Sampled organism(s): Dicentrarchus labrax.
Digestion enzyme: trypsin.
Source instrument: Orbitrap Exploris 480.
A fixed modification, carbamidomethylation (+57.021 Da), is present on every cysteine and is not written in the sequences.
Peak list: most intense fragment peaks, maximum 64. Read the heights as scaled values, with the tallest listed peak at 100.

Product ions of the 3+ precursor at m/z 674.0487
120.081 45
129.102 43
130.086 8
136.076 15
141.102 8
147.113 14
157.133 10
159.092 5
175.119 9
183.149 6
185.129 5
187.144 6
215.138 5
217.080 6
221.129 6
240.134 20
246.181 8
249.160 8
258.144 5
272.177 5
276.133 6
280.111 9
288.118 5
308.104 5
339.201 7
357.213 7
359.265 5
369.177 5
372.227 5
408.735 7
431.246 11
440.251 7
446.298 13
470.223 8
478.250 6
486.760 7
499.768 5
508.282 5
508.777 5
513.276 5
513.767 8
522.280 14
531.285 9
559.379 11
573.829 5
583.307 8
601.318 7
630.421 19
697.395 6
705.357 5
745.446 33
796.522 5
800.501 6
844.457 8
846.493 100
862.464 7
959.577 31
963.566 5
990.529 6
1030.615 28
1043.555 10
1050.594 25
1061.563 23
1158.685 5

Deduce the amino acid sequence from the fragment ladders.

From precursor m/z 674.0487 and charge 3+, the neutral mass comes to 2019.124 Da.

y series, read from the C-terminus, starting from water plus a proton (19.018):
y1 147.113: +128.095 = K
y2 246.181: +99.068 = V
y3 359.265: +113.084 = L/I
y4 446.298: +87.033 = S
y5 559.379: +113.081 = L/I
y6 630.421: +71.042 = A
y7 745.446: +115.025 = D
y8 846.493: +101.047 = T
y9 959.577: +113.084 = L/I
y10 1030.615: +71.038 = A
The whole peptide (MH+) lies 989.52 above the last y ion, matching a gap that this step does not resolve

Starting from a proton (1.007), the b series reads from the N-terminus:
b2 258.144: +257.137 = perhaps E + K, or R + T (order unknown)
b3 357.213: +99.069 = V
b 862.464: +505.251 = a gap that this step does not resolve
b 990.529: +128.065 = Q
b 1061.563: +71.034 = A

Combined: [257.137]V[505.251]QALTDALSLVK. These steps give only the mass of each gap. Leu and Ile weigh the same, so both are written L.

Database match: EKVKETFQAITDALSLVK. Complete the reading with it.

- EK: calculated 257.138, observed 257.137
- KETF: calculated 505.254, observed 505.251
Total: 2019.125 Da calculated, 2019.124 Da from the precursor.

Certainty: 0.99
Fragment ions:
  846.493 y8
  120.081 F immonium
  129.102 y1-H2O
  745.446 y7
  959.577 y9
  1030.615 y10
  1061.563 b9
  240.134 b2-H2O
  630.421 y6
  522.280 b9-H2O(2+)
  147.113 y1
  446.298 y4
  559.379 y5
  1043.555 b9-H2O
  157.133 int AI-CO
  531.285 b9(2+)
  844.457 b7-H2O
  246.181 y2
  130.086 y1-NH3
  357.213 b3
  862.464 b7
  339.201 b3-H2O
  486.760 b8-H2O(2+)
  276.133 int FQ
  990.529 b8
  217.080 int TD
  258.144 b2
  359.265 y3
  185.129 int AI
  215.138 y4-NH3(2+)
  288.118 int TDA